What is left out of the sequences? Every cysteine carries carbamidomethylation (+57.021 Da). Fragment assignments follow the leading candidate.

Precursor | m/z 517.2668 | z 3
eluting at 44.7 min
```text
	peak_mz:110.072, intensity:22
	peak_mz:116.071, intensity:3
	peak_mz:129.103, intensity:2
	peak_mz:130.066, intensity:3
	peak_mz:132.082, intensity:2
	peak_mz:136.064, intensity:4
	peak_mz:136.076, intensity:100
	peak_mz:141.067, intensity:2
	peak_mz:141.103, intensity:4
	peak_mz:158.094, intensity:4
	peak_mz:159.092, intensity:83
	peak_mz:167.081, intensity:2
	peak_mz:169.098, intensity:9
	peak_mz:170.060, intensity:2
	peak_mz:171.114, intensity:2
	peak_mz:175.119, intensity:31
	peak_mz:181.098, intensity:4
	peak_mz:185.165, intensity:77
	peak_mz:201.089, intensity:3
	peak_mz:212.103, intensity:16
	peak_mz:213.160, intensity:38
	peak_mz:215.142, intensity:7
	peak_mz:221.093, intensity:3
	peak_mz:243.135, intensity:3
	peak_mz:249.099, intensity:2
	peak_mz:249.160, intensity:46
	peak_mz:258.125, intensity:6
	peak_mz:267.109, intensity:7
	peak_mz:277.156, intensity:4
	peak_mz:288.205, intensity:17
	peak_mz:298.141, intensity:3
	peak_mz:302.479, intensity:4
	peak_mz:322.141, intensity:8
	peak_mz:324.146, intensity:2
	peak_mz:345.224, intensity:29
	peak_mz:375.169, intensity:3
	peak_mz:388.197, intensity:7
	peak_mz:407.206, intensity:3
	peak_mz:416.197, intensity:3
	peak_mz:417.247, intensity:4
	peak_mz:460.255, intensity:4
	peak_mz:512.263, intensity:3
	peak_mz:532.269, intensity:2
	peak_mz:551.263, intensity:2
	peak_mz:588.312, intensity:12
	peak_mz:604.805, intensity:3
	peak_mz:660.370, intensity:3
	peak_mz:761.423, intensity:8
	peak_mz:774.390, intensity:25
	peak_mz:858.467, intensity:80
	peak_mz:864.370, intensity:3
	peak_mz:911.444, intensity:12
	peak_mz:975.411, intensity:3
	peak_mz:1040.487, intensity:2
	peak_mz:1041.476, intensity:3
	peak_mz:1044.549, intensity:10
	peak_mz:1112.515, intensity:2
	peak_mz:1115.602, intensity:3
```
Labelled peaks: [(175.119, "y1 +R"), (288.205, "y2 +L"), (345.224, "y3 +G"), (460.255, "y4 +D"), (588.312, "y5 +Q"), (774.390, "y6 +W"), (911.444, "y7 +H"), (1040.487, "y8 +E"), (604.805, "y10²⁺ +PA"), (213.160, "b2 +VL"), (158.094, "y1-NH3"), (185.165, "a2"), (141.103, "internal PA-CO"), (169.098, "internal PA"), (171.114, "internal GL"), (201.089, "internal AE"), (243.135, "internal LE"), (249.099, "internal EH-H2O"), (267.109, "internal EH"), (298.141, "internal EPA"), (324.146, "internal HW"), (110.072, "imm. H"), (159.092, "imm. W")]
Putative IDs:
  VLEPAEHWQDGLR (prob. 0.90)
Formula: C69H104N20O21; Theoretical neutral mass: 1548.7685 Da; Mass error: +6.5 ppm; Matched intensity: 52%; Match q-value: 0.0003
Probably mixed in: IYGTAWPTKDELR, charge 3, m/z 517.27; its peaks: b2 277.156, y3 417.247, y4 532.269, y5 660.370, y7 858.467, y8 1044.549

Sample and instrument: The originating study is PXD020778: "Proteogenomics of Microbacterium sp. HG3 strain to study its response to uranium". The origin of the sample is Microbacterium sp. Sample details: strain: HG3. The proteins were cleaved with trypsin. The instrument was Q Exactive HF.